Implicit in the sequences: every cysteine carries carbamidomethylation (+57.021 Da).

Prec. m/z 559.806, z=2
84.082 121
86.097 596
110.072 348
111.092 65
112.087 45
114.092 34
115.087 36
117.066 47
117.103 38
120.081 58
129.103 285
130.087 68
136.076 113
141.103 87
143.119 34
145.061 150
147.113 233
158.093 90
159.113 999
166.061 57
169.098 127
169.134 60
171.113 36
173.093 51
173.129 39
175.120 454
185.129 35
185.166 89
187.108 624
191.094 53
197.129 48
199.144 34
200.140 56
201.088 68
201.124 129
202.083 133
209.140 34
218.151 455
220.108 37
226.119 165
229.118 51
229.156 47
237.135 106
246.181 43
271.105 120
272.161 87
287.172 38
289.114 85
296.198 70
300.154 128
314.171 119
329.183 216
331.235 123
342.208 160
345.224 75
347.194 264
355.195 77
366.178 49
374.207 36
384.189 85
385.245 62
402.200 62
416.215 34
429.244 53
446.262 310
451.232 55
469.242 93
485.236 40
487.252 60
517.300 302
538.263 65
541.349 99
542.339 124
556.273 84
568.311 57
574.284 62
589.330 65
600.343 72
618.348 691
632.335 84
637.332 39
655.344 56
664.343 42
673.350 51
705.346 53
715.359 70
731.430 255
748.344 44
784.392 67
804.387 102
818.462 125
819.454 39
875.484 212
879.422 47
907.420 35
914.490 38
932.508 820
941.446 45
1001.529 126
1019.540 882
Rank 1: VSGGSLTAVEAK
Certainty: secure, 99%
Molecular formula: C47H83N13O18
Backbone bonds with an ion: 11 of 11
Protein: L,D-transpeptidase LppS (lppS2, A0ABY3YUX6)
Protein positions: 62-73
Observed mass: 1117.597 Da
Stretches of unproven order: none
Matched peaks: 147.113: y1 | 218.151: y2 | 347.194: y3 | 446.262: y4 | 517.300: y5 | 618.348: y6 | 731.430: y7 | 818.462: y8 | 875.484: y9 | 932.508: y10 | 1019.540: y11 | 187.108: b2 | 673.350: b8 | 129.103: y1-H2O | 130.087: y1-NH3 | 200.140: y2-H2O | 201.124: y2-NH3 | 329.183: y3-H2O | 600.343: y6-H2O | 429.244: y9-H2O 2+ | 914.490: y10-H2O | 1001.529: y11-H2O | 169.098: b2-H2O | 226.119: b3-H2O | 655.344: b8-H2O | 159.113: a2 | 117.066: internal SG-CO | 143.119: internal AV-CO | 145.061: internal SG | 171.113: internal AV | 173.093: internal TA | 201.088: internal EA | 202.083: internal SGG | 229.118: internal VE | 272.161: internal TAV | 289.114: internal SGGS | 300.154: internal AVE | 385.245: internal LTAV | 84.082: immonium K-NH3 | 86.097: immonium L/I

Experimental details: The biological material was derived from Streptomyces rimosus subsp. rimosus. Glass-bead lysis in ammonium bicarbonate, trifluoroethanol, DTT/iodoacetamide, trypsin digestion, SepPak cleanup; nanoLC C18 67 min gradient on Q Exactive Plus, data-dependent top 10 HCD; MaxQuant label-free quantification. Protein cleavage by trypsin. Fragments with a clear isotope pattern were recalculated as singly charged ions.